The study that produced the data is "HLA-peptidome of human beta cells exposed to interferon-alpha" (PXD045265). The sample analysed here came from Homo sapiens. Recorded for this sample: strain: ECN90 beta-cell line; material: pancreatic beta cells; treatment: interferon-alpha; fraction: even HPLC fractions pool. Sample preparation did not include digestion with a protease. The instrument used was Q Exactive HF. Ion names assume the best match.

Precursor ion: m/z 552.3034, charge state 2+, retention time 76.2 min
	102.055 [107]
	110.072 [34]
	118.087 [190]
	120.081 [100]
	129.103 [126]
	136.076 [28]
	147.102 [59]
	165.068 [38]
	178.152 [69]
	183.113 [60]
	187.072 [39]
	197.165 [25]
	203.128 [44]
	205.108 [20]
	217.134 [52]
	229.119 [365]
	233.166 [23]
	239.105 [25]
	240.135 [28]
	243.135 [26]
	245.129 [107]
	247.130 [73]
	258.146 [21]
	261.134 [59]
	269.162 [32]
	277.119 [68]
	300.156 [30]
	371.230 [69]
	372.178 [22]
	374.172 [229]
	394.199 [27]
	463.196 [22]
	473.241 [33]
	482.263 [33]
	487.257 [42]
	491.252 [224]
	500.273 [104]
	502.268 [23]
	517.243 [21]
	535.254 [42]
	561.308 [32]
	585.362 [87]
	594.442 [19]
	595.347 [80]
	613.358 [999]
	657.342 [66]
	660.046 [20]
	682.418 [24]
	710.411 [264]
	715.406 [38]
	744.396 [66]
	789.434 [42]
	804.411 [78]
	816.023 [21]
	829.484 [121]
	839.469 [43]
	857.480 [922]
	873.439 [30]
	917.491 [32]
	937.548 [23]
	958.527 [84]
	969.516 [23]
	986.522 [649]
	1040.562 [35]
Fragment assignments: 118.09 y1 | 247.13 y2 | 394.20 y3 | 491.25 y4 | 258.15 b2 | 371.23 b3 | 500.27 b4 | 613.36 b5 | 710.41 b6 | 857.48 b7 | 986.52 b8 | 229.12 y2-H2O | 473.24 y4-H2O | 240.14 b2-H2O | 482.26 b4-H2O | 595.35 b5-H2O | 839.47 b7-H2O | 585.36 a5 | 682.42 a6 | 829.48 a7 | 958.53 a8 | 217.13 int(PF-CO) | 243.14 int(EL) | 245.13 int(PF) | 277.12 int(FE) | 372.18 int(ELE) | 374.17 int(PFE) | 487.26 int(ELPF) | 102.06 imm. E | 120.08 imm. F
What it could be: {"KELELPFEV": "99%"}
Elemental formula: C52H82N10O16
Calculated mass: 1102.5910 Da
Explained intensity: 79%
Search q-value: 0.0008
Species: Homo sapiens
Observed mass: 1102.592 Da
Stretches of unproven order: K1-E2